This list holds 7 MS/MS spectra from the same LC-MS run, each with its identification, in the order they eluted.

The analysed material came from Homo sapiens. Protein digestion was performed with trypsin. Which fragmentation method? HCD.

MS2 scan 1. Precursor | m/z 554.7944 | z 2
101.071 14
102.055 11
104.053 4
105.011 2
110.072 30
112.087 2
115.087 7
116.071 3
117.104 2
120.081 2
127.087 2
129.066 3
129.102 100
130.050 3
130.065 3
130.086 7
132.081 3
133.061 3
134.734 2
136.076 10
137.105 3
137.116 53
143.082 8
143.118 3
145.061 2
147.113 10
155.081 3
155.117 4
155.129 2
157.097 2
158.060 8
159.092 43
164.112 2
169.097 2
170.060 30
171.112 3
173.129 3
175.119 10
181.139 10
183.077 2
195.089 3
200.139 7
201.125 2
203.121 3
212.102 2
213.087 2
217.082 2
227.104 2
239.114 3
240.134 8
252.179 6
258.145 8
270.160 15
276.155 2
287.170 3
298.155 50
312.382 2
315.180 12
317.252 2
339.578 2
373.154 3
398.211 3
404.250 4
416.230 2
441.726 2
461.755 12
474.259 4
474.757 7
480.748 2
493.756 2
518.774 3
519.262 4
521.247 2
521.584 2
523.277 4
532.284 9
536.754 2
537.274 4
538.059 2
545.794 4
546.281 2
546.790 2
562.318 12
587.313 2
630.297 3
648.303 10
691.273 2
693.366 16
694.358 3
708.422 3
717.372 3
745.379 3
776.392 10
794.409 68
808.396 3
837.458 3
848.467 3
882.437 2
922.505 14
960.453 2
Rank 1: WKTMSAKEK, 99%
Assigned peaks:
* 102.055 = immonium E
* 104.053 = immonium M
* 129.102 = y1-H2O
* 130.086 = y1-NH3
* 147.113 = y1
* 159.092 = immonium W
* 258.145 = y2-H2O
* 276.155 = y2
* 287.170 = internal SAK
* 298.155 = b2-NH3
* 315.180 = b2
* 404.250 = y3
* 416.230 = b3
* 461.755 = y8++
* 545.794 = p-H2O++
* 546.281 = p-NH3++
* 562.318 = y5
* 693.366 = y6
* 776.392 = y7-H2O
* 794.409 = y7
* 922.505 = y8

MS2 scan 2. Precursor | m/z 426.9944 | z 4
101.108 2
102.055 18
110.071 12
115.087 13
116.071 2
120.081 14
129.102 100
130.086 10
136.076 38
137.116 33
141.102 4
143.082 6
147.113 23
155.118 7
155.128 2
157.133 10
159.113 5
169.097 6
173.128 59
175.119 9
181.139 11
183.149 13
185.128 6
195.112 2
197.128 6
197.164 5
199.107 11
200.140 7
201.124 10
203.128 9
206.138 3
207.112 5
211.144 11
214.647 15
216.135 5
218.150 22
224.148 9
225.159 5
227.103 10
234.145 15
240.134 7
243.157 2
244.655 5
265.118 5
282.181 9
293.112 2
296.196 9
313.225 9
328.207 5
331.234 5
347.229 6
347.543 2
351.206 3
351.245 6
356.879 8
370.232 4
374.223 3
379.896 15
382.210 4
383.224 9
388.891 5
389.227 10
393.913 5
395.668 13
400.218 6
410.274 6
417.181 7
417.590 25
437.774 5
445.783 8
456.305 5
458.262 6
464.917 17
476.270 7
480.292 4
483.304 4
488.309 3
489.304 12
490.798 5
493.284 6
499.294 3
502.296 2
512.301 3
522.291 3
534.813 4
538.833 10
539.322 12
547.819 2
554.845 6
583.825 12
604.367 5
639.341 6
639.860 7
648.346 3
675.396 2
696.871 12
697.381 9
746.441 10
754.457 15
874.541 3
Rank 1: KLAPEYEKAAKELSK, 99%
Assigned peaks:
* 101.108 = a1
* 102.055 = immonium E
* 129.102 = y1-H2O
* 130.086 = y1-NH3
* 136.076 = immonium Y
* 147.113 = y1
* 197.128 = b4-NH3++
* 216.135 = y2-H2O
* 225.159 = b2-NH3
* 234.145 = y2
* 282.181 = internal LAP
* 296.196 = b3-NH3
* 313.225 = b3
* 347.229 = y3
* 400.218 = internal EKAA
* 410.274 = b4
* 437.774 = y8++
* 458.262 = y4-H2O
* 464.917 = y12+++
* 476.270 = y4
* 493.284 = y9-H2O++
* 502.296 = y9++
* 522.291 = b5-NH3
* 539.322 = b5
* 583.825 = y10++
* 604.367 = y5
* 639.341 = y11-H2O++
* 648.346 = y11++
* 675.396 = y6
* 696.871 = y12++
* 746.441 = y7
* 874.541 = y8

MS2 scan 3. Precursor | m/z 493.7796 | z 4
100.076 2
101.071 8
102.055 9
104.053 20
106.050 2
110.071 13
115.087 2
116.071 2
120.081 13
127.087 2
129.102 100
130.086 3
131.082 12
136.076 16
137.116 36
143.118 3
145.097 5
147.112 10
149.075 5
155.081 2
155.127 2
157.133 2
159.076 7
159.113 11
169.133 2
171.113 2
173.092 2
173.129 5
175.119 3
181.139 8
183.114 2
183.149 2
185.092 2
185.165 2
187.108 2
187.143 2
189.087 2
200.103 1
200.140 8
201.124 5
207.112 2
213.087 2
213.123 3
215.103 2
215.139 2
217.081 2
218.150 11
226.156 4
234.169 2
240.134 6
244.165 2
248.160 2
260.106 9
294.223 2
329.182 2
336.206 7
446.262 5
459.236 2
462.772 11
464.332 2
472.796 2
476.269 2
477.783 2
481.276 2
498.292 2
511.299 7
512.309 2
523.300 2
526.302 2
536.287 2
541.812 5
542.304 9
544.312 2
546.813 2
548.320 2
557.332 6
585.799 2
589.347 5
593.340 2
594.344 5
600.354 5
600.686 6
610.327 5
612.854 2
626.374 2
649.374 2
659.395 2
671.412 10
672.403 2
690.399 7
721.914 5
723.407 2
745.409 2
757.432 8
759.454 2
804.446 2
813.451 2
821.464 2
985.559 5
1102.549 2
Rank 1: AKMQASIEKGGSLPKVEAK, 99%
Assigned peaks:
* 101.071 = immonium Q
* 102.055 = immonium E
* 104.053 = immonium M
* 129.102 = y1-H2O
* 130.086 = y1-NH3
* 147.112 = y1
* 183.114 = b2-NH3
* 200.140 = b2
* 201.124 = y2-NH3
* 218.150 = y2
* 329.182 = y3-H2O
* 336.206 = y6++
* 446.262 = y4
* 459.236 = b4
* 548.320 = y11-H2O++
* 557.332 = y11++
* 585.799 = b12-H2O++
* 612.854 = y12-H2O++
* 671.412 = y6
* 721.914 = y14++
* 757.432 = y15++
* 804.446 = b16-H2O++
* 813.451 = b16++
* 821.464 = y16++
* 985.559 = y10

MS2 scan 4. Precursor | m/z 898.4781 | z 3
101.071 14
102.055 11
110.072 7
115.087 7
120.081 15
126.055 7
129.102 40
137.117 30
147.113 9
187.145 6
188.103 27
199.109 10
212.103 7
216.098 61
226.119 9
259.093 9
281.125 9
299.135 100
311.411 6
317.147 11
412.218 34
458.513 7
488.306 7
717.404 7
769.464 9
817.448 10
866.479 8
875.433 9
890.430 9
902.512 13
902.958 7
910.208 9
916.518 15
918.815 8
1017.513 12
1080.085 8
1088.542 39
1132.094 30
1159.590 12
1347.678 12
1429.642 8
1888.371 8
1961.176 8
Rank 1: NTTIPTKKSQVFSTAADGQTQVEIK isolated at M+1, 90%
Assigned peaks:
* 101.071 = immonium Q
* 102.055 = immonium E
* 120.081 = immonium F
* 129.102 = y1-H2O
* 147.113 = y1
* 188.103 = a2
* 199.109 = internal PT
* 216.098 = b2
* 299.135 = b3-H2O
* 317.147 = b3
* 412.218 = b4-H2O
* 488.306 = y4
* 717.404 = y6
* 902.512 = y8
* 1017.513 = y9
* 1088.542 = y10
* 1132.094 = y21++
* 1159.590 = y11
* 1347.678 = y13

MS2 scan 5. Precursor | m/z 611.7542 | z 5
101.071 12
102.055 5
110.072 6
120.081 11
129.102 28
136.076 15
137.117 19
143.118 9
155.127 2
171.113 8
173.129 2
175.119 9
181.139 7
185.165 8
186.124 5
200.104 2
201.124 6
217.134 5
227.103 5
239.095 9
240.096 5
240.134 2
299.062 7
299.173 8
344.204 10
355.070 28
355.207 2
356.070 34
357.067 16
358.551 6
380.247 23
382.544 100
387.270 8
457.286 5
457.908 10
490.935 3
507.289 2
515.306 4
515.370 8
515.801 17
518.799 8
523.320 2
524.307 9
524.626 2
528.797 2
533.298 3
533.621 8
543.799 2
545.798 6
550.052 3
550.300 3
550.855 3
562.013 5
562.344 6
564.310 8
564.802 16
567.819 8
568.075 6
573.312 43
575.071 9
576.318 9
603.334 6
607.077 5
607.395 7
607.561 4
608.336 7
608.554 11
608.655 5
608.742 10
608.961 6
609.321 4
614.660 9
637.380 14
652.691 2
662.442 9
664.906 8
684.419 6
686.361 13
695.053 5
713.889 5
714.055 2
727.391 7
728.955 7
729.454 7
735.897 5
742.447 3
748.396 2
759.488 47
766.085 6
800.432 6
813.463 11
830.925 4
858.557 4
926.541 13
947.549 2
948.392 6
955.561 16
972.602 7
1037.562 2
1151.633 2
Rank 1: RLIGRRYDDPEVQKDIKNVPFKIVR, 99%
Assigned peaks:
* 101.071 = immonium Q
* 102.055 = immonium E
* 120.081 = immonium F
* 136.076 = immonium Y
* 143.118 = internal IG-CO
* 171.113 = internal IG
* 175.119 = y1
* 227.103 = internal PE
* 344.204 = b8+++
* 380.247 = y6++
* 382.544 = b9+++
* 387.270 = y3
* 457.908 = b11+++
* 490.935 = b12+++
* 507.289 = b8-NH3++
* 515.370 = y4
* 515.801 = b8++
* 533.298 = internal GRRY
* 533.621 = b13+++
* 550.855 = y9++
* 562.013 = y14+++
* 562.344 = y14+++ isotope
* 564.310 = b9-H2O++
* 564.802 = b9-NH3++
* 573.312 = b9++
* 576.318 = b14+++
* 607.395 = y10++
* 614.660 = b15+++
* 637.380 = y16+++
* 662.442 = y5
* 664.906 = y11++
* 686.361 = b11++
* 695.053 = b17+++
* 714.055 = y18+++
* 727.391 = b12-NH3++
* 728.955 = y12++
* 729.454 = y12++ isotope
* 735.897 = b12++
* 759.488 = y6
* 766.085 = b19+++
* 858.557 = y7
* 955.561 = y16++
* 972.602 = y8

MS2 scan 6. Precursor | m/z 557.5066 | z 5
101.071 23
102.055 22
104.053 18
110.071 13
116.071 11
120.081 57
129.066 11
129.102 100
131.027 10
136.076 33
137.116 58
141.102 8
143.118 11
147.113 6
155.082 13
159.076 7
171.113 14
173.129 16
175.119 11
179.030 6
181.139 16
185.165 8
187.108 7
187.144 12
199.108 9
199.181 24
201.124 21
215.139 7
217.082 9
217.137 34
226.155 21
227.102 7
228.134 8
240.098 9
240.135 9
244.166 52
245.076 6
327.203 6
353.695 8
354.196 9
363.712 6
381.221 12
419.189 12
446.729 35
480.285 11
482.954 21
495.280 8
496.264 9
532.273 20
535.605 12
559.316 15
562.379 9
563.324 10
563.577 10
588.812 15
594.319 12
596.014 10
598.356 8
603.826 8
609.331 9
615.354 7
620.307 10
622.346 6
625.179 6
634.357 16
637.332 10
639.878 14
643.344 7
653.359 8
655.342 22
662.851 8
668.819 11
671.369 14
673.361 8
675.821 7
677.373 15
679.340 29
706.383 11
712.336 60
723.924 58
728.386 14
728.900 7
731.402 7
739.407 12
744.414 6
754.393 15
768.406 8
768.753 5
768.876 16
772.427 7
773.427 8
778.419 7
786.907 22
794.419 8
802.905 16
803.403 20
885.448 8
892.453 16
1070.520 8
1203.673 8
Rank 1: TPKGPSSVEDIKAKMQASIEKGGSLPK, 90%
Assigned peaks:
* 101.071 = immonium Q
* 102.055 = immonium E
* 104.053 = immonium M
* 129.102 = y1-H2O
* 147.113 = y1
* 171.113 = a2
* 199.108 = b2
* 226.155 = y2-H2O
* 244.166 = y2
* 327.203 = b3
* 596.014 = y17+++
* 634.357 = y18+++
* 637.332 = b7-H2O
* 655.342 = b7
* 673.361 = y13++
* 677.373 = y19+++
* 728.900 = y14-NH3++
* 739.407 = y21+++

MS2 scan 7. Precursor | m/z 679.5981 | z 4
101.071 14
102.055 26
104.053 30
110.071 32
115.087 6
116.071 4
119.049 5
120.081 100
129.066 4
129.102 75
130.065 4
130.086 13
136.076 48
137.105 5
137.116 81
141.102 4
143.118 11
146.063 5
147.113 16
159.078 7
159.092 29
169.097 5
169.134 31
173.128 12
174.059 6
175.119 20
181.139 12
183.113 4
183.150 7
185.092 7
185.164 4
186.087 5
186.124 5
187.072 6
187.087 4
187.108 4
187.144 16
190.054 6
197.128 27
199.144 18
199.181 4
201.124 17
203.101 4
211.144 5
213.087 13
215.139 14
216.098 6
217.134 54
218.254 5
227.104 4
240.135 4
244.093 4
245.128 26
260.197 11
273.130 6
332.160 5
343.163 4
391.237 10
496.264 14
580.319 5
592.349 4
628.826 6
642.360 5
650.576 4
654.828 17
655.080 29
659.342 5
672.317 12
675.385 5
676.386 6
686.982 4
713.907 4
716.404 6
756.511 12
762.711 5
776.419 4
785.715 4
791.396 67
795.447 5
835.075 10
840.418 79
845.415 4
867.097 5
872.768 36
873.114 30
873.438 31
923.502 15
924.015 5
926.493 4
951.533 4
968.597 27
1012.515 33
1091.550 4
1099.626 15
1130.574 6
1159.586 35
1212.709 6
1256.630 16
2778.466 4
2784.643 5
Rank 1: VPFSLLRGPSWDPFRDWYPHSR, 90%
Assigned peaks:
* 110.071 = immonium H
* 120.081 = immonium F
* 136.076 = immonium Y
* 159.092 = immonium W
* 169.134 = a2
* 175.119 = y1
* 197.128 = b2
* 332.160 = internal PFS
* 496.264 = y4
* 654.828 = y21++++
* 655.080 = y21++++ isotope
* 672.317 = y10-NH3++
* 791.396 = y19+++
* 840.418 = y20+++
* 872.768 = y21+++